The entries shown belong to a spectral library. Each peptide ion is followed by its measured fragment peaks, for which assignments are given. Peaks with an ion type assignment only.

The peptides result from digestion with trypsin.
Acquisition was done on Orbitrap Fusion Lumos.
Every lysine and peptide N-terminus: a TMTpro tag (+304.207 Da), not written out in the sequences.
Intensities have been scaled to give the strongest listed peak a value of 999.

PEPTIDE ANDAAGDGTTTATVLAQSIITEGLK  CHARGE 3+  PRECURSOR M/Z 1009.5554
451.320 = 999 = y1
564.405 = 197 = y2
621.423 = 681 = y3
747.393 = 278 = b5
750.466 = 507 = y4
851.514 = 576 = y5
919.441 = 215 = b7
964.600 = 503 = y6
976.475 = 156 = b8
1077.513 = 359 = b9
1077.669 = 163 = y7
1178.561 = 187 = b10
1279.595 = 128 = b11
How sure: 99%

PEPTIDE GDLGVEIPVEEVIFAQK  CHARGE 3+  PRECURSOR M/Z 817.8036
169.133 = 60 = int. PV-CO
197.128 = 119 = int. PV
259.092 = 47 = int. EE
305.214 = 31 = cleaved tag
326.169 = 270 = int. PVE
358.159 = 60 = int. VEE
451.319 = 295 = y1
455.212 = 465 = int. PVEE
477.261 = 48 = b2
554.281 = 123 = int. PVEEV
562.350 = 65 = a3
579.378 = 168 = y2
590.346 = 47 = b3
647.366 = 148 = b4
650.413 = 257 = y3
746.435 = 171 = b5
797.480 = 174 = y4
875.476 = 594 = b6
910.571 = 87 = y5
960.567 = 55 = a7
988.560 = 999 = b7
1442.765 = 37 = b11
How sure: 99%